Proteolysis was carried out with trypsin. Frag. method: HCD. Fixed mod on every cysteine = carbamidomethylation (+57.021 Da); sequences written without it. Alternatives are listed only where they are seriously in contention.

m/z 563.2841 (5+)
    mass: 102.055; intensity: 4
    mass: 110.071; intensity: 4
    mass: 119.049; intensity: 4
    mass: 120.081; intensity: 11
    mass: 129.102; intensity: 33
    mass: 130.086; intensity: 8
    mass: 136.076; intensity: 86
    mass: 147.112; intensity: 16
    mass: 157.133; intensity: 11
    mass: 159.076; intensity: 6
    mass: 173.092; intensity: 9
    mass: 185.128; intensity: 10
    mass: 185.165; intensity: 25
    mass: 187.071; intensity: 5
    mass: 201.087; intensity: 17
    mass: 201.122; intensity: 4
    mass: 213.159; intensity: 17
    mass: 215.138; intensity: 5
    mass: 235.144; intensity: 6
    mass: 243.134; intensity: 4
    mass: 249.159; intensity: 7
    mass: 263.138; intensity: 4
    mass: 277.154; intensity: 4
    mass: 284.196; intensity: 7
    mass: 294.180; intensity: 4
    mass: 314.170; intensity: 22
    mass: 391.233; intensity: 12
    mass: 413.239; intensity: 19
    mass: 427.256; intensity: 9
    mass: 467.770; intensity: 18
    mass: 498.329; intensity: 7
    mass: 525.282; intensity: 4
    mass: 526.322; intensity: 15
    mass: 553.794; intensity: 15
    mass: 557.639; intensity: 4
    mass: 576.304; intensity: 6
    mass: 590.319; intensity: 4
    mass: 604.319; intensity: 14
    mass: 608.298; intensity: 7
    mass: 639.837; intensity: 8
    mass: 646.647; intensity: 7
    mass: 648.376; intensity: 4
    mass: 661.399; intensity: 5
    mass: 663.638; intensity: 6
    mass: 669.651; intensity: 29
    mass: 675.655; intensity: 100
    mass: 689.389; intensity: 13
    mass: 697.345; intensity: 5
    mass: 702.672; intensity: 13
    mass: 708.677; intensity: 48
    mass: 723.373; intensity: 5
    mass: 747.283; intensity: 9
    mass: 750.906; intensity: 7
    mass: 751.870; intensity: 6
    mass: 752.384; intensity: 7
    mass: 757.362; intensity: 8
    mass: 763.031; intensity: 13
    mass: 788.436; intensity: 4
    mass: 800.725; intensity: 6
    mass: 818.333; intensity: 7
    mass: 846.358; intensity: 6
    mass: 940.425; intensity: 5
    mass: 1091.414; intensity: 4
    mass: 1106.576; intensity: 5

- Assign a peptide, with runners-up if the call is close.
  #1 VLAELYVSDREGSDATGDGTKEKPFK (0.99)

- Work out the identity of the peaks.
  m/z 675.655: y19+++
m/z 136.076: immonium Y
m/z 708.677: y20+++
m/z 129.102: y1-H2O
m/z 185.165: a2
m/z 314.170: internal LAE
m/z 413.239: b4
m/z 467.770: y8++
m/z 201.087: internal AE
m/z 213.159: b2
m/z 147.112: y1
m/z 526.322: b5
m/z 553.794: y10++
m/z 604.319: y11++
m/z 763.031: y21+++
m/z 689.389: b6
m/z 391.233: y3
m/z 157.133: internal LA-CO
m/z 120.081: immonium F
m/z 185.128: internal LA
m/z 173.092: internal AT
m/z 427.256: internal LAEL
m/z 639.837: y12++
m/z 130.086: y1-NH3
m/z 498.329: a5
m/z 646.647: y18+++
m/z 608.298: y17+++
m/z 284.196: b3
m/z 159.076: internal TG
m/z 800.725: y22+++
m/z 235.144: internal YV-CO
m/z 697.345: y13++
m/z 215.138: internal EL-CO
m/z 1106.576: y10
m/z 187.071: internal EG
m/z 102.055: immonium E
m/z 648.376: y5
m/z 294.180: y2
m/z 243.134: internal EL
m/z 277.154: y2-NH3
m/z 525.282: y9++
m/z 263.138: internal YV

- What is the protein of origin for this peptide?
  Asparagine--tRNA ligase, cytoplasmic (NARS1, O43776), residues 2 to 27.

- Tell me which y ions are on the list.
  y1, y2, y3, y5, y8, y9, y10, y11, y12, y13, y17, y18, y19, y20, y21 and y22.